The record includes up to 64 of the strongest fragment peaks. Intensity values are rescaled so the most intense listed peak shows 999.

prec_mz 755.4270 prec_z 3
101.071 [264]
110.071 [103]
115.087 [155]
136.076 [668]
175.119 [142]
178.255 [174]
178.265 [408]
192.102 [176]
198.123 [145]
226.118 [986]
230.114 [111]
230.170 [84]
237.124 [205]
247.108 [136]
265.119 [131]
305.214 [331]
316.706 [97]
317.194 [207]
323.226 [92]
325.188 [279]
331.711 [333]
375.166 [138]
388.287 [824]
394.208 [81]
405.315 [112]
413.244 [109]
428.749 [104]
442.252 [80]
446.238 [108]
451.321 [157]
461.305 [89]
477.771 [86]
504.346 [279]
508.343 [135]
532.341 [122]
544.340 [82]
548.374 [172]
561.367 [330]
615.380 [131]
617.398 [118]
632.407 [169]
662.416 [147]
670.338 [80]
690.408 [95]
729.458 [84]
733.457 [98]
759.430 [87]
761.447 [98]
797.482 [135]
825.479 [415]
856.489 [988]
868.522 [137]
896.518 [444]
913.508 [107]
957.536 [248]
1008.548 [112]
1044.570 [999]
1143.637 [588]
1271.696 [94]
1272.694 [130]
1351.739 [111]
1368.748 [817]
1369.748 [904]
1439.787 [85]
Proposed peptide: YTQK[TMTpro]APQVSTPTLVEAAR
ID confidence: 0.99
Mods: a TMTpro tag on K4; Molecular formula: C94[13C]7H167N25[15N]2O31; Theoretical neutral mass: 2263.2497 Da; Precursor mass error: +4.2 ppm; Intensity explained: 72%; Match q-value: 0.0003; Source protein: Albumin (Alb, P07724); Observed mass: 2263.259 Da
Fragment annotation: imm Q = 101.07; imm Y = 136.08; y1 = 175.12; internal-PQ-CO = 198.12; internal-PQ = 226.12; internal-TQ = 230.11; a2 = 237.12; b2-H2O = 247.11; b2 = 265.12; tag ion = 305.21; y3 = 317.19; internal-PQV = 325.19; b3-H2O = 375.17; b4++ = 413.24; y8++ = 428.75; y4 = 446.24; internal-K[TMTpro]A = 504.35; internal-QK[TMTpro] = 561.37; internal-QK[TMTpro]A = 632.41; internal-TQK[TMTpro] = 662.42; internal-QK[TMTpro]AP = 729.46; internal-TQK[TMTpro]A = 733.46; y7 = 759.43; a4 = 797.48; b4 = 825.48; y8 = 856.49; a5 = 868.52; b5 = 896.52; y9 = 957.54; y10 = 1044.57; y11 = 1143.64; y12 = 1271.70; y12 isotope = 1272.69; y13 = 1368.75; y13 isotope = 1369.75; y14 = 1439.79

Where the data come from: The analysed material came from Mus musculus. Experimental condition: material: heart. Protease used: trypsin. Spectra were acquired by HCD fragmentation; the instrument was Orbitrap Fusion Lumos.